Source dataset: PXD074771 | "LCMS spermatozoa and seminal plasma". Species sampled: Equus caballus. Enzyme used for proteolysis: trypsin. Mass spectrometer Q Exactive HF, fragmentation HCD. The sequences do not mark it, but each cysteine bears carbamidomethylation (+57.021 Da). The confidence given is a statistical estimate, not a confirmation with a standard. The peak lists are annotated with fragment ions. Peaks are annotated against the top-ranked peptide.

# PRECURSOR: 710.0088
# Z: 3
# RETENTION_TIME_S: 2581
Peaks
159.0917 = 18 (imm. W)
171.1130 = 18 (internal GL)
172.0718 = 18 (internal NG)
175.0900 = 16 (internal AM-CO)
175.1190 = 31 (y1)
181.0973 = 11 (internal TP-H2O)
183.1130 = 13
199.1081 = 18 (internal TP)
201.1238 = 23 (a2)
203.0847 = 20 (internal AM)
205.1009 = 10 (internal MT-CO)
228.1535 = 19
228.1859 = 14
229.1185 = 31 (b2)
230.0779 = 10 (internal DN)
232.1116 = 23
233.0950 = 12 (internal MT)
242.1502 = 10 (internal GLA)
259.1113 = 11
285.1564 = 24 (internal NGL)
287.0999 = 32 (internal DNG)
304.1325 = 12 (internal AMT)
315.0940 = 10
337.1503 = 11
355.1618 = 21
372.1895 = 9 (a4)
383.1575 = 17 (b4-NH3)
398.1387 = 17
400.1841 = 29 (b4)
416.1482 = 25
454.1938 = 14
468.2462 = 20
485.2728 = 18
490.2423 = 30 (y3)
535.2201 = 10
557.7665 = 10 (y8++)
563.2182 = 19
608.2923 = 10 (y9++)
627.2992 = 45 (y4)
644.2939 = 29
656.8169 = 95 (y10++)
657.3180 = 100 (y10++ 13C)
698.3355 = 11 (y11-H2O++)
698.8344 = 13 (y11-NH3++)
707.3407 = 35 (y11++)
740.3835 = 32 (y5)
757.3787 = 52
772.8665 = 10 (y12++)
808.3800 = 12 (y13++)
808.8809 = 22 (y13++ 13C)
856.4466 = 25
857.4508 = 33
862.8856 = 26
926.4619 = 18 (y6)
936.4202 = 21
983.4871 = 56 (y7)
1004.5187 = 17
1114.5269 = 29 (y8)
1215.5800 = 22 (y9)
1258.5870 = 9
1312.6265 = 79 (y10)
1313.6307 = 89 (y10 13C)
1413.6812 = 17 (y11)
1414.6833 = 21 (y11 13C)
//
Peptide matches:
#1 LDNGLAMTPTMGWLHWER	secure
Molecular formula: C95H142N26O26S2
Calculated mass: 2127.0030 Da
Precursor error: +0.7 ppm
Matched intensity: 71%
Neutral mass: 2127.005 Da